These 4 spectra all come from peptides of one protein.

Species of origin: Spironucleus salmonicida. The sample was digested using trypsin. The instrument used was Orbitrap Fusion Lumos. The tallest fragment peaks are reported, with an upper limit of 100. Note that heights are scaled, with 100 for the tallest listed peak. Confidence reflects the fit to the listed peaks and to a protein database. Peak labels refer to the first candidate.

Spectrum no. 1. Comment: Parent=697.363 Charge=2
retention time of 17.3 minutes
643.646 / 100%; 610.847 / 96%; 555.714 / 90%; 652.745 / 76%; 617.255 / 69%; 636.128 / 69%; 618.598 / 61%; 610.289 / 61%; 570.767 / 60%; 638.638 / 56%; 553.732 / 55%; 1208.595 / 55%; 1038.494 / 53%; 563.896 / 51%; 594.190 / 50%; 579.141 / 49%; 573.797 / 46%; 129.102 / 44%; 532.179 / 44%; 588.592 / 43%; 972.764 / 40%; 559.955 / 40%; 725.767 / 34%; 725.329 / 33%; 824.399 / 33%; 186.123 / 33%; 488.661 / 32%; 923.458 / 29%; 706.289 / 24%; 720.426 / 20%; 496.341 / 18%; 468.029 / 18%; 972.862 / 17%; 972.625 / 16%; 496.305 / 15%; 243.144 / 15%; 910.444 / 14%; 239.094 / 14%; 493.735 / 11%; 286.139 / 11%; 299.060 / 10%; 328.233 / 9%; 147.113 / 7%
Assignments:
* 129.10 = y1-H2O
* 147.11 = y1
* 186.12 = b2
* 243.14 = b3
* 725.33 = y7
* 824.40 = y8
* 923.46 = y9
* 1038.49 = y10
* 1208.60 = y12
First choice: GKGIDVVTSDTSSK
Certainty: 0.99
Also possible: none

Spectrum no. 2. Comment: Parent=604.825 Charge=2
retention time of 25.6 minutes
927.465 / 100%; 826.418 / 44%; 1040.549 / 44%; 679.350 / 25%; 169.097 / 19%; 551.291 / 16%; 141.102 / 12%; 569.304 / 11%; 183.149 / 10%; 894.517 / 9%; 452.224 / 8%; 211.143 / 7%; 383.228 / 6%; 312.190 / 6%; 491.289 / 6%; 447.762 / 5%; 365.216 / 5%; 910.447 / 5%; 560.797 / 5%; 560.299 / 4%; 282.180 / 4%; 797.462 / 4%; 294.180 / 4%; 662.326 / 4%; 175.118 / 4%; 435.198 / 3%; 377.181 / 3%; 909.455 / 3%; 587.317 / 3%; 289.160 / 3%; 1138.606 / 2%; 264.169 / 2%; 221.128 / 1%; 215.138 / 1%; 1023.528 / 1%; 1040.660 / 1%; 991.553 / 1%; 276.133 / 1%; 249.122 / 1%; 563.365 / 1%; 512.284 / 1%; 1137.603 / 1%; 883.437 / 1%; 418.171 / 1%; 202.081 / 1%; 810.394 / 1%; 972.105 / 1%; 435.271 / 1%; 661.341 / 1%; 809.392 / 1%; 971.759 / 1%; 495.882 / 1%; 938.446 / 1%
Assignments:
* 141.10 = a2
* 169.10 = b2
* 175.12 = y1
* 183.15 = int. PI-CO
* 211.14 = int. PI
* 215.14 = int. IT
* 221.13 = int. TF-CO
* 249.12 = int. TF
* 264.17 = b3-H2O
* 276.13 = int. FQ
* 282.18 = b3
* 289.16 = y2
* 294.18 = int. PIT-H2O
* 312.19 = int. PIT
* 365.22 = b4-H2O
* 377.18 = int. TFQ
* 383.23 = b4
* 435.20 = y3-NH3
* 452.22 = y3
* 512.28 = b5-H2O
* 551.29 = y4
* 560.30 = y9-H2O++
* 560.80 = y9-H2O++ isotope
* 569.30 = y9++
* 587.32 = int. PITFQ
* 662.33 = y5-NH3
* 679.35 = y5
* 809.39 = y6-NH3
* 826.42 = y6
* 909.46 = y7-H2O
* 910.45 = y7-NH3
* 927.47 = y7
* 1023.53 = y8-NH3
* 1040.55 = y8
* 1137.60 = y9
* 1138.61 = y9 isotope
First choice: APITFQVYNR
Certainty: 0.99
Also possible: none

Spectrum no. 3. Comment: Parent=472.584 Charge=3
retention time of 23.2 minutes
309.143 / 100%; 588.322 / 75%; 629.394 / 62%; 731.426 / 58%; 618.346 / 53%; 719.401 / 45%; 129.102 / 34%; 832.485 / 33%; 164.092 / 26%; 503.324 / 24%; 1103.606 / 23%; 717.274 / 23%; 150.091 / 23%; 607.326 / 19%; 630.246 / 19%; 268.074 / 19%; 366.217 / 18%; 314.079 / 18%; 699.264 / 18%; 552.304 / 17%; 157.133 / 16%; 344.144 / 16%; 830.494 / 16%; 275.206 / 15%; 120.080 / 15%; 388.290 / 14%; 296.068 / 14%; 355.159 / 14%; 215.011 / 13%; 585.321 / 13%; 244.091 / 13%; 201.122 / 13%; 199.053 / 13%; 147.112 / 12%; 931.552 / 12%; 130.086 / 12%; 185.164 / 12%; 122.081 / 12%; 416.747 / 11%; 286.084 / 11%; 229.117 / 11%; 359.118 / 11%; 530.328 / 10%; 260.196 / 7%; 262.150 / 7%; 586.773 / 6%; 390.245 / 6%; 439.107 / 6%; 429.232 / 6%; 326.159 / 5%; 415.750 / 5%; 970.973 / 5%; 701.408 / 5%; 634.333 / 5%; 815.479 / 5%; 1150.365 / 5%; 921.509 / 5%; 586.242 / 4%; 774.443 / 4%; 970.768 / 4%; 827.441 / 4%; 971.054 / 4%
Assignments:
* 129.10 = y1-H2O
* 130.09 = y1-NH3
* 147.11 = y1
* 275.21 = y2
* 344.14 = int. LDD
* 359.12 = int. DQD
* 366.22 = y6++
* 388.29 = y3
* 415.75 = y7++
* 585.32 = y10-NH3++
* 586.24 = b5
* 618.35 = y5
* 731.43 = y6
* 830.49 = y7
First choice: NDQDLVLDDIKK
Certainty: 0.99
Also possible: none
Likely interfering peptide: IAQGDVLTDLKSR (3+), giving y2 262.15, y3 390.25, y4 503.32, y6 719.40, y7 832.49, y8 931.55, y10 1103.61

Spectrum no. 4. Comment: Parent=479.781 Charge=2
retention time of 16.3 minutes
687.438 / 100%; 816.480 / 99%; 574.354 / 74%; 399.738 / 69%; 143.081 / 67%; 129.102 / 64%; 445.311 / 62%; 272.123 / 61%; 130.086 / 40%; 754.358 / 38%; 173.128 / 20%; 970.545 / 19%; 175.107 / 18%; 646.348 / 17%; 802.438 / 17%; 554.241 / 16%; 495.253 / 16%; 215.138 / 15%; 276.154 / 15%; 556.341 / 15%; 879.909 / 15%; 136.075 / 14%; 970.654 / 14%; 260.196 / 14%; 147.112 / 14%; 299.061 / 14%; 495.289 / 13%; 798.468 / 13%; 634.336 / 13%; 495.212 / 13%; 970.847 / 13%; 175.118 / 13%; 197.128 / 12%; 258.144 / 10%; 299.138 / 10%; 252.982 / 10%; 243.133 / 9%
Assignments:
* 129.10 = y1-H2O
* 130.09 = y1-NH3
* 143.08 = b2
* 147.11 = y1
* 215.14 = int. EL-CO
* 243.13 = int. EL
* 260.20 = y2
* 272.12 = b3
* 399.74 = y7-H2O++
* 445.31 = y4
* 556.34 = y5-H2O
* 574.35 = y5
* 687.44 = y6
* 798.47 = y7-H2O
* 816.48 = y7
First choice: AAELEGKLK
Certainty: 0.99
Also possible: none

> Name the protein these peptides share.
Hsp88-like protein (SS50377_12298, V6LTM7).

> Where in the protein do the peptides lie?
GKGIDVVTSDTSSK (20-33), APITFQVYNR (412-421), NDQDLVLDDIKK (522-533), AAELEGKLK (719-727).

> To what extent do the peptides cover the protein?
Of 852 residues, they cover 45 (5%).